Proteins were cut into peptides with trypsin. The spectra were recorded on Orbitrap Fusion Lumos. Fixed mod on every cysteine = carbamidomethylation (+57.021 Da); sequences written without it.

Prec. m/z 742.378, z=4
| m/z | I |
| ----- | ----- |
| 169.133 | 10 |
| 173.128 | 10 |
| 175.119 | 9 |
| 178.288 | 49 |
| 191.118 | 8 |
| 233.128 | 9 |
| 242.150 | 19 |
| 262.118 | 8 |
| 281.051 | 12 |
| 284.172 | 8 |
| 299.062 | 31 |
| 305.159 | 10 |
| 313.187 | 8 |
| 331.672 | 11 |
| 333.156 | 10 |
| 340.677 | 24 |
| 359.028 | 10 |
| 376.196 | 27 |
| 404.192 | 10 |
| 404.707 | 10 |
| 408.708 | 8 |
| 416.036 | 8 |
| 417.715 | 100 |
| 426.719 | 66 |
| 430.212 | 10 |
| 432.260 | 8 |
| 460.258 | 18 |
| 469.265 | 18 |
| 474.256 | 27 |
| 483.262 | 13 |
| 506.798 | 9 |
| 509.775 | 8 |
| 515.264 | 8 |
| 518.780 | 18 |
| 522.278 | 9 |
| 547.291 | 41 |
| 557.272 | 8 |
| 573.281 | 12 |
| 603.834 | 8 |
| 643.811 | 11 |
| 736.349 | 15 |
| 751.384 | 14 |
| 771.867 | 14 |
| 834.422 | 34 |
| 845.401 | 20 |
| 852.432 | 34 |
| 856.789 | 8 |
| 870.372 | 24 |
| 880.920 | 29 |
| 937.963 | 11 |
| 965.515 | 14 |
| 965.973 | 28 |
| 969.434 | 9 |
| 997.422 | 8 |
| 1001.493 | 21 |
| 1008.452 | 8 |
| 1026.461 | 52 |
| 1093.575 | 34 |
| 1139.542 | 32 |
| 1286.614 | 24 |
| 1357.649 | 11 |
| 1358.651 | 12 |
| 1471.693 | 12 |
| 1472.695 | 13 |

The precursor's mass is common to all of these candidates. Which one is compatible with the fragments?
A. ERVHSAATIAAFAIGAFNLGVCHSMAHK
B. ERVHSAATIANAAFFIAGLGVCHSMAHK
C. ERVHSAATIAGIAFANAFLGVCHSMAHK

C - ERVHSAATIAGIAFANAFLGVCHSMAHK.

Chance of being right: 0.99
Marked peaks: 417.72: b8-H2O^2+; 426.72: b8^2+; 1026.46: y9; 547.29: b11^2+; 834.42: b8-H2O; 1093.58: b11; 852.43: b8; 1139.54: y10; 880.92: y16^2+; 965.97: y18^2+; 376.20: b7^2+; 474.26: b9-H2O^2+; 340.68: b6^2+; 870.37: y7; 1286.61: y11; 1001.49: y19^2+; 845.40: y15^2+; 242.15: int. IAG; 518.78: b10^2+; 736.35: y13^2+; 771.87: y14^2+; 751.38: b7; 965.52: b9; 1472.70: y13 isotope; 483.26: b9^2+; 1471.69: y13; 573.28: y5; 1358.65: y12 isotope; 331.67: b6-H2O^2+; 1357.65: y12; 643.81: y11^2+; 305.16: b5^2+; 404.19: int. AFAN; 430.21: int. LGVC; 333.16: int. FAN; 522.28: b4; 969.43: y8; 603.83: b12^2+; 313.19: int. AGIA; 509.78: b10-H2O^2+; 1008.45: y9-H2O; 284.17: y2